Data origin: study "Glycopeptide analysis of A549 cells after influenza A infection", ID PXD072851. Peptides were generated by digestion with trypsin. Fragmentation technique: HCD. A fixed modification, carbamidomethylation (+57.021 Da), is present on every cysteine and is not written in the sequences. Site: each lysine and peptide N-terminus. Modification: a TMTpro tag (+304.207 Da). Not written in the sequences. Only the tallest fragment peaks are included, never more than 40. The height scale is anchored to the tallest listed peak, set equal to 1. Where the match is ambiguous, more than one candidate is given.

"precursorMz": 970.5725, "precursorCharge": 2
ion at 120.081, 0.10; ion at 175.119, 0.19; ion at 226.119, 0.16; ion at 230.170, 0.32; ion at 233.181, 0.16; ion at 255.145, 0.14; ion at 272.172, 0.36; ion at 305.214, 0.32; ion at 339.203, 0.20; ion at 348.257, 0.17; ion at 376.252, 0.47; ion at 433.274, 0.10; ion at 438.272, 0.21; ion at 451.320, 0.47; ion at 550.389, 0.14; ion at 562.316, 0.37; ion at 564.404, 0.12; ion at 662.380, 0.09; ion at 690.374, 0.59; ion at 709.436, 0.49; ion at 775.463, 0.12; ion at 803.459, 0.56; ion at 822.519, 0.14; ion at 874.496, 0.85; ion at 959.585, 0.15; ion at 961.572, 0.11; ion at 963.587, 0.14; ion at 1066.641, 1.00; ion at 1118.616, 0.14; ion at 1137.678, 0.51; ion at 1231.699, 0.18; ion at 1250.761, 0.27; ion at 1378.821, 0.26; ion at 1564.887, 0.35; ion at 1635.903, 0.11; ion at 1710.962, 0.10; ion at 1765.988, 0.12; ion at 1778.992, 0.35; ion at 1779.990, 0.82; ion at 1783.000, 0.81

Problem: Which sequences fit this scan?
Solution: AGEQLAPFLPQLVPR (confidence 99%)

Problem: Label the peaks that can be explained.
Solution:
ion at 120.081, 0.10 [immonium F]; ion at 175.119, 0.19 [y1]; ion at 226.119, 0.16 [int PQ]; ion at 230.170, 0.32 [n/a]; ion at 233.181, 0.16 [n/a]; ion at 255.145, 0.14 [y2-NH3]; ion at 272.172, 0.36 [y2]; ion at 305.214, 0.32 [intact tag]; ion at 339.203, 0.20 [int LPQ]; ion at 348.257, 0.17 [a1]; ion at 376.252, 0.47 [b1]; ion at 433.274, 0.10 [b2]; ion at 438.272, 0.21 [int PQLV]; ion at 451.320, 0.47 [n/a]; ion at 550.389, 0.14 [n/a]; ion at 562.316, 0.37 [b3]; ion at 564.404, 0.12 [n/a]; ion at 662.380, 0.09 [a4]; ion at 690.374, 0.59 [b4]; ion at 709.436, 0.49 [y6]; ion at 775.463, 0.12 [a5]; ion at 803.459, 0.56 [b5]; ion at 822.519, 0.14 [y7]; ion at 874.496, 0.85 [b6]; ion at 959.585, 0.15 [n/a]; ion at 961.572, 0.11 [prec-H2O++]; ion at 963.587, 0.14 [n/a]; ion at 1066.641, 1.00 [y9]; ion at 1118.616, 0.14 [b8]; ion at 1137.678, 0.51 [y10]; ion at 1231.699, 0.18 [b9]; ion at 1250.761, 0.27 [y11]; ion at 1378.821, 0.26 [y12]; ion at 1564.887, 0.35 [y14]; ion at 1635.903, 0.11 [n/a]; ion at 1710.962, 0.10 [n/a]; ion at 1765.988, 0.12 [n/a]; ion at 1778.992, 0.35 [n/a]; ion at 1779.990, 0.82 [n/a]; ion at 1783.000, 0.81 [n/a]

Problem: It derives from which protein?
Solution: Proteasome adapter and scaffold protein ECM29 (ECPAS, Q5VYK3, Homo sapiens), residues 1112 to 1126.